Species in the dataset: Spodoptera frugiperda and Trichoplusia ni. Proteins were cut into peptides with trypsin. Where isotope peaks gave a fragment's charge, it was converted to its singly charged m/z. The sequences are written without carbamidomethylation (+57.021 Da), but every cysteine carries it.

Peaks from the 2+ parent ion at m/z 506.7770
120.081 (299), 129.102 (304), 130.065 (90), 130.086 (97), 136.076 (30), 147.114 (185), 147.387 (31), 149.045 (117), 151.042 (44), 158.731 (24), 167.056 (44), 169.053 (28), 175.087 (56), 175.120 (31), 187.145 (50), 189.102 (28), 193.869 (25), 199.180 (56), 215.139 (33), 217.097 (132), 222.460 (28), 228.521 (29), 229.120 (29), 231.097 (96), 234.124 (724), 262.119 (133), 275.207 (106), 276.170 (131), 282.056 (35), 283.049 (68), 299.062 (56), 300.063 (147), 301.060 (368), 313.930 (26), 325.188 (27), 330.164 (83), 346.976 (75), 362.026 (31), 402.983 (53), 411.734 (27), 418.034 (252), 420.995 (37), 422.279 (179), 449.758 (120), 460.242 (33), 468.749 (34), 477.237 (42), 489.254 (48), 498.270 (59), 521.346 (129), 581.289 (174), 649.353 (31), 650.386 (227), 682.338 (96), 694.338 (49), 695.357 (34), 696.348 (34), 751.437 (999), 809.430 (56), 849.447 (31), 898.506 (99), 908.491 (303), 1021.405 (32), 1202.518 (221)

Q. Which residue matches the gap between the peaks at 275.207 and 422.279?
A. Delta = 147.072; match: phenylalanine (F) (residue mass 147.068).

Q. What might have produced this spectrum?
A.
1. NFTEVFKK [firm, 99%]

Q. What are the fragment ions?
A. 120.081 Imm-F, 129.102 y1-H2O, 130.086 y1-NH3, 147.114 y1, 229.120 int. EV, 231.097 int. TE, 234.124 a2, 262.119 b2, 275.207 y2, 276.170 int. FK, 422.279 y3, 449.758 y7^2, 477.237 int. FTEV, 498.270 parent-NH3^2, 521.346 y4, 650.386 y5, 751.437 y6, 898.506 y7

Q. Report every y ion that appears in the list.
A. y1, y2, y3, y4, y5, y6 and y7.

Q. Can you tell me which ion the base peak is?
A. m/z 751.437: y6, the last 6 residues (TEVFKK), charge 1+.

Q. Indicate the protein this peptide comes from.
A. Structural maintenance of chromosomes protein (LOC118276240, A0A9R0DEU8, Spodoptera frugiperda), residues 1041 to 1048; the same sequence is also encoded elsewhere (other genes: 2).

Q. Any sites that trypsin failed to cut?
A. 1, on the C-terminal side of K7.